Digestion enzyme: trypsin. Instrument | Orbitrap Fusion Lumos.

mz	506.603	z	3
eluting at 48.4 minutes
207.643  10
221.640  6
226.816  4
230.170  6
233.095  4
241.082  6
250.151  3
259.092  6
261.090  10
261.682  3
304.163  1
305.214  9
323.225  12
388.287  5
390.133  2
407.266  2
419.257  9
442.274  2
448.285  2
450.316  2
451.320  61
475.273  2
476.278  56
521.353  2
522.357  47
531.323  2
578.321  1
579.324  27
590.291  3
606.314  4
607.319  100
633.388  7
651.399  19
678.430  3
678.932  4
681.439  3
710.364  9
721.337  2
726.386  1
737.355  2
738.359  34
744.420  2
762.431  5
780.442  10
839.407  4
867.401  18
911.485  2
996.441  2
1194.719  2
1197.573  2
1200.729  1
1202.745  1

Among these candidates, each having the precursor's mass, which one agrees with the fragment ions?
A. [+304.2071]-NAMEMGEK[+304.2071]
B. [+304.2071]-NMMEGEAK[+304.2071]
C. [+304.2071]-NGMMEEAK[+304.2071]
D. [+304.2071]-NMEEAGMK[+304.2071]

Answer: C

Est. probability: 99%
Fragment ions:
mz,ion
607.319,b3
451.320,y1
476.278,b2
522.357,y2
738.359,b4
579.324,a3
651.399,y3
867.401,b5
780.442,y4
261.090,int(ME)
305.214,tag ion
419.257,b1
710.364,a4
633.388,y3-H2O
259.092,int(EE)
241.082,int(EE-H2O)
762.431,y4-H2O
233.095,int(ME-CO)
839.407,a5
261.682,y2++
590.291,b3-NH3
996.441,b6
448.285,a2
721.337,b4-NH3
390.133,int(MEE)
911.485,y5